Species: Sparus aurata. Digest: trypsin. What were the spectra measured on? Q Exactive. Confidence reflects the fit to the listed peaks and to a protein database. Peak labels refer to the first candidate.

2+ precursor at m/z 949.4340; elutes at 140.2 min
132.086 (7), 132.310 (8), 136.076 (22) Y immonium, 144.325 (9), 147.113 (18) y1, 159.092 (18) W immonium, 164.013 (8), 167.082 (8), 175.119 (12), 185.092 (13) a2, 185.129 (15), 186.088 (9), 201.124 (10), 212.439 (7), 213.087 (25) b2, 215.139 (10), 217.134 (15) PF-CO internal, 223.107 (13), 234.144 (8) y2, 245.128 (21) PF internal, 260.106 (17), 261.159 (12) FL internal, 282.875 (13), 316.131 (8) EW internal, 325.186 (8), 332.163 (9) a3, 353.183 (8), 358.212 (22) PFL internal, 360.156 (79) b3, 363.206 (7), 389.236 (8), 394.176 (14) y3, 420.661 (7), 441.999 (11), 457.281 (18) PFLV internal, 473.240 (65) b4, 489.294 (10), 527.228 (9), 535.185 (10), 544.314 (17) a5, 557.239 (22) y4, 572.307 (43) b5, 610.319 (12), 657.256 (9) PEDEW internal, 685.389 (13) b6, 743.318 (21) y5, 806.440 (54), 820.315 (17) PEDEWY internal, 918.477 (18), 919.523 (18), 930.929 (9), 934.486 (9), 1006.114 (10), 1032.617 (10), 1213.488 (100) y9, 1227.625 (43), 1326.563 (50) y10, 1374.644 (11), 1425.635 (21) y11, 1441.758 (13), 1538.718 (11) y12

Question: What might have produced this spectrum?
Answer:
1) DPFLVLPEDEWYC(cam)SK - 0.99

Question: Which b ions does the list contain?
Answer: b2, b3, b4, b5 and b6.